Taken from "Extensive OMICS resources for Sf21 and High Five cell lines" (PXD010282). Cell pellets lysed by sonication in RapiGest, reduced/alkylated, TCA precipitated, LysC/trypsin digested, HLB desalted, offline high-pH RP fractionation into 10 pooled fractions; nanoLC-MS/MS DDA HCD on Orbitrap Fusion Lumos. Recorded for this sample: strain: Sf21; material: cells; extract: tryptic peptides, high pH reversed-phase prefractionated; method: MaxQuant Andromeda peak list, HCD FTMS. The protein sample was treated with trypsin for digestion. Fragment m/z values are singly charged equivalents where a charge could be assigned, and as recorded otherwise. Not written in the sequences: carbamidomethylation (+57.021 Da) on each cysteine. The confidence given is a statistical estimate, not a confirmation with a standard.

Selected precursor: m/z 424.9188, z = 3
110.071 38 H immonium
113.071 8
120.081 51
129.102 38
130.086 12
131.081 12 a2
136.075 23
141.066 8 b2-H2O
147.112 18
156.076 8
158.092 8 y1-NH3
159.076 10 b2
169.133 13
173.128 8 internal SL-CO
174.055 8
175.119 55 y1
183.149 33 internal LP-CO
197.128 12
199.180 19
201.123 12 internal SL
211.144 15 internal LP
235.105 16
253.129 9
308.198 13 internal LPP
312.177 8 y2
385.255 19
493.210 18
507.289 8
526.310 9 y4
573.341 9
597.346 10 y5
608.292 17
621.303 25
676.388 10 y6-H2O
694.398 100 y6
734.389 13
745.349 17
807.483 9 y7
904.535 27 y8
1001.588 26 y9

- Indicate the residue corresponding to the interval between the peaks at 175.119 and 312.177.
  Gap 137.058: histidine (H), residue mass 137.059.

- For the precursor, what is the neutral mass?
  With 1.00728 as the proton mass, (m/z − 1.00728) × 3 = 1271.735 Da.

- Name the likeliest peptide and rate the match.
  ASLPPLPATLHR
P(correct): 99%
Other candidates: none

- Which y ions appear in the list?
  y1, y2, y4, y5, y6, y7, y8 and y9.